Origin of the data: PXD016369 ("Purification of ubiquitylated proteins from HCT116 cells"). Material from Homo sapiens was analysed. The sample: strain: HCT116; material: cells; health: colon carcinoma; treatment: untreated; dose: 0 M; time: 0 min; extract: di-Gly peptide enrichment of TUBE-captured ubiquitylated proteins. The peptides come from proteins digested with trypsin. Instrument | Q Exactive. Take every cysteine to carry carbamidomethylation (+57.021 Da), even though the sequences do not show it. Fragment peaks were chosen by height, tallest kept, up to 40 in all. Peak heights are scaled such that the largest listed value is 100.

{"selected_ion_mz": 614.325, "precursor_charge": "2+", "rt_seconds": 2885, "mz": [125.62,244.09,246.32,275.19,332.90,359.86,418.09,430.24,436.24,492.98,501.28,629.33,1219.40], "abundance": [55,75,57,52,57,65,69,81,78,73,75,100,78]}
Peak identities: y(6)+ at 629.33, y(4)+ at 430.24, y(7)++ at 436.24, y(5)+ at 501.28, b(3)+ at 244.09
Suggested sequence: DAGLK(+114.04)QAPASR (confidence 0.99)
Modified residues: a diglycine remnant of ubiquitin on K5; Molecular formula: C50H86N18O18; Cleavages seen: 5 of 10; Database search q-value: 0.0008; Protein's organism: Homo sapiens; Neutral mass: 1226.635 Da